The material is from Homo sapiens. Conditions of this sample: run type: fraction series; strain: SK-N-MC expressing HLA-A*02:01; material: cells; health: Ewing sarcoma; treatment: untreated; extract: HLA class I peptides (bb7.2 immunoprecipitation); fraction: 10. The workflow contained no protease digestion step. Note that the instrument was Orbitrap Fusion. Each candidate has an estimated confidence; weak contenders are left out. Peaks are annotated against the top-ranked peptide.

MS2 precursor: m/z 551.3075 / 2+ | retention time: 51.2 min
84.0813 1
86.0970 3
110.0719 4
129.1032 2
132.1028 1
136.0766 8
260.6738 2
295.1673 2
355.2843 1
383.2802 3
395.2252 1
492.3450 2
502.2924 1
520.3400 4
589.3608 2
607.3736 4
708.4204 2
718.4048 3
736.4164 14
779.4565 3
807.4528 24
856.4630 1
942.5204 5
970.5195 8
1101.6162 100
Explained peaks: 86.0970 immonium L/I, 110.0719 immonium H, 132.1028 y1, 136.0766 immonium Y, 260.6738 b4^2+, 295.1673 y2, 355.2843 a3, 383.2802 b3, 395.2252 b7-18^2+, 492.3450 a4, 520.3400 b4, 589.3608 b5-18, 607.3736 b5, 708.4204 a6, 718.4048 b6-18, 736.4164 b6, 779.4565 a7, 807.4528 b7, 942.5204 a8, 970.5195 b8, 1101.6162 parent
Match: RLLHSEAYL
ID confidence: 0.99
Molecular formula: C50H80N14O14; Bond coverage: 6 of 8; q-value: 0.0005; Source protein: Protein polybromo-1 (PBRM1, Q86U86); Residues: 1603-1611; Protein's organism: Homo sapiens; Order not shown by the fragments: R1-L3